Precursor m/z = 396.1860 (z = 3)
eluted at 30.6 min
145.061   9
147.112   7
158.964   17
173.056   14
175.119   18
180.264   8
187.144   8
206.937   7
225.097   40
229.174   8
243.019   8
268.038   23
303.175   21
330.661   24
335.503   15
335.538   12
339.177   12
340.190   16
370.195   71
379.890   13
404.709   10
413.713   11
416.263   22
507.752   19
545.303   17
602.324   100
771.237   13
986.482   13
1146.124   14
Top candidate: GDSTSHGEIAGR
Chance of being right: 99%
Next best: none
Mods: none; Chemical formula: C46H75N17O20; Monoisotopic mass: 1185.5374 Da; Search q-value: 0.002; Taxon: Rattus norvegicus
Assigned peaks: 145.061 (a2), 173.056 (b2), 175.119 (y1), 225.097 (internal SH), 303.175 (y3), 370.195 (y7++), 404.709 (y8-H2O++), 413.713 (y8++), 416.263 (y4), 507.752 (y10++), 545.303 (y5), 602.324 (y6)

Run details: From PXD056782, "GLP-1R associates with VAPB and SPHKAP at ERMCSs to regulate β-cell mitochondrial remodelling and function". Material from Rattus norvegicus was analysed. Anti-FLAG bead pull-down of SNAP/FLAG-hGLP-1R from INS-1 832/3 lysates; on-bead trypsin digestion in 1 M urea, C18 desalting; nano-LC on 75 cm C18 column, 90 min gradient; Q Exactive positive-mode DDA top-12 HCD. The sample: material: beta cell line (insulinoma cells); extract: anti-FLAG co-immunoprecipitate, on-bead tryptic digest. Digestion: trypsin. Mass spectrometer: Q Exactive. Fragmentation method: HCD.